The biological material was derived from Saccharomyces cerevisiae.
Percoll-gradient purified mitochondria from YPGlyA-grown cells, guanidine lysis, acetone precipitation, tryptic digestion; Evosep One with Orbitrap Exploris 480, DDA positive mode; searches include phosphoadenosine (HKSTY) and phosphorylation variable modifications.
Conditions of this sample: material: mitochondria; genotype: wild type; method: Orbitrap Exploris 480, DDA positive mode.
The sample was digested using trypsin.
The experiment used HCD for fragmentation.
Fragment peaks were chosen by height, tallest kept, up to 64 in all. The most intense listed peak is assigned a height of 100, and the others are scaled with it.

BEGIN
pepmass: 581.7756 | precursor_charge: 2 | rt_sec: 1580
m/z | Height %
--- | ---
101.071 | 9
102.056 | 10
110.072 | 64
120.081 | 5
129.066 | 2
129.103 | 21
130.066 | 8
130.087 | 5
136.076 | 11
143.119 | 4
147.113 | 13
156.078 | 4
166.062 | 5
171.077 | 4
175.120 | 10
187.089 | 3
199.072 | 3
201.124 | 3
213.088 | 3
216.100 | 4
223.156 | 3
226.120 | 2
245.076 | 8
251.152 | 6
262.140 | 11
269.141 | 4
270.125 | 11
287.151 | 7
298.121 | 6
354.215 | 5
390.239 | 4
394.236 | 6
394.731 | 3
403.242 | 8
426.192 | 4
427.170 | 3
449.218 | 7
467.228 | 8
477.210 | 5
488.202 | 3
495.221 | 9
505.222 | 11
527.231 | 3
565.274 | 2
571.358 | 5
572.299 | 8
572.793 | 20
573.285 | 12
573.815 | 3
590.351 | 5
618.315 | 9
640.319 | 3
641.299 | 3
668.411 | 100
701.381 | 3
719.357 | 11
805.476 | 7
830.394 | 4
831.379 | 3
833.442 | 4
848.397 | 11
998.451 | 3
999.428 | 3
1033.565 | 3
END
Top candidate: QWETLNEDK
Estimated confidence: very strong, 99%
Modifications: none
Formula: C50H75N13O19
Error: +5.5 ppm
Share of listed intensity explained: 26%
Bonds covered: 6 of 8
From protein: rRNA methyltransferase 1, mitochondrial (MRM1, P25270)
Protein positions: 48-56
Stretches of unproven order: Q1-W2, N6-E7
Explained peaks: 101.071 (a(1)); 102.056 (imm. E); 129.103 (y(1)-H2O); 130.087 (y(1)-NH3); 147.113 (y(1)); 262.140 (y(2)); 287.151 (a(2)); 298.121 (b(2)-NH3); 488.202 (y(4)-NH3); 505.222 (y(4)); 527.231 (b(4)-H2O); 618.315 (y(5)); 640.319 (b(5)-H2O); 641.299 (b(5)-NH3); 719.357 (y(6)); 830.394 (y(7)-H2O); 831.379 (y(7)-NH3); 848.397 (y(7))